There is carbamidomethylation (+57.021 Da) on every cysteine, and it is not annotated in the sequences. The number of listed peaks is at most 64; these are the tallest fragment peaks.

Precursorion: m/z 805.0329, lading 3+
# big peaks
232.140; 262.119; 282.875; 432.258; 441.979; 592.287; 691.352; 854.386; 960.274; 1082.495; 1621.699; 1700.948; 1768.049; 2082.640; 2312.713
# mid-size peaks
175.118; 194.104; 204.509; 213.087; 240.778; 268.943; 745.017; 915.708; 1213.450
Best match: VLGENYTLEDEEDSQVCTVGR
Match confidence: 0.90
Other candidates: none found
PTMs: only the fixed ones
Molecular formula: C99H157N27O41S
Calculated mass: 2412.0751 Da
Precursor mass error: +0.7 ppm
Intensity explained: 31%
Bond coverage: 5 of 20
Protein match: 116 kDa U5 small nuclear ribonucleoprotein component (EFTUD2, A0A671W2B2)
Protein positions: 508-528
Neutral mass: 2412.077 Da
Order not fixed by the main ion series: V1-Q15, T18-V19
Peak assignments: y1 = 175.118 | y2 = 232.140 | y4 = 432.258 | y5 = 592.287 | y6 = 691.352

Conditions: Derived from Sparus aurata. Sample details: material: skin mucus; treatment: hypoxia. The proteins underwent trypsin digestion. Measured on Q Exactive.